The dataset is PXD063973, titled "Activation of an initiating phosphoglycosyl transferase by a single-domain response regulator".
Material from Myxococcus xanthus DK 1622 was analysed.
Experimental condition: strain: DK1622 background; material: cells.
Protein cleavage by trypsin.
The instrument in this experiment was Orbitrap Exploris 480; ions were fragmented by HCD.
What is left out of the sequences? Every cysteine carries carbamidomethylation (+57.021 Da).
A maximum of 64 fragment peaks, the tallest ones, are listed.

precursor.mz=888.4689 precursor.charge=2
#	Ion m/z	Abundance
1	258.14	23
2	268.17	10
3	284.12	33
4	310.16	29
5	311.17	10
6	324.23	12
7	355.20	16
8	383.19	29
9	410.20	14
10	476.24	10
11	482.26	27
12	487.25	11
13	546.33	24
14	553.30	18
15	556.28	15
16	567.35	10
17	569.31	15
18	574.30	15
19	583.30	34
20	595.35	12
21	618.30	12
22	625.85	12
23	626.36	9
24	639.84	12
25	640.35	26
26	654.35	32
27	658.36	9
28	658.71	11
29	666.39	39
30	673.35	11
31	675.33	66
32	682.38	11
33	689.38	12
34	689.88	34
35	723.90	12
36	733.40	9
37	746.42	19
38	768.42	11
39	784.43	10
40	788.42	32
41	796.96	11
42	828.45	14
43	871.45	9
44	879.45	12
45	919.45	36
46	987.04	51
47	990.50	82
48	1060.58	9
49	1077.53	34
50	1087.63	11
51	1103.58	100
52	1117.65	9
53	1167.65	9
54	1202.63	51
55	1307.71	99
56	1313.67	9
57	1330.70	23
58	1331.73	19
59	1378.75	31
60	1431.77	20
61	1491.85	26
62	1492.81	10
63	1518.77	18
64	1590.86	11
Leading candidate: SVASTQVLAMIGAAEAEK
Confidence: 90%
Modified residues: none | Elemental formula: C75H130N20O27S | Theoretical neutral mass: 1774.9135 Da | Precursor mass error: +5.5 ppm | Share of listed intensity explained: 36% | Bond coverage: 11 of 17
Peak annotations: y11+ = 1103.58, y10+ = 990.50, y7+ = 675.33, y12+ = 1202.63, y9+ = 919.45, y8+ = 788.42, y13+ = 1330.70, b3+ = 258.14, y14+ = 1431.77, y15+ = 1518.77, b6-H2O+ = 556.28, y6+ = 618.30, prec-H2O++ = 879.45, b7+ = 673.35, b8-H2O+ = 768.42, y4+ = 476.24, y13-NH3+ = 1313.67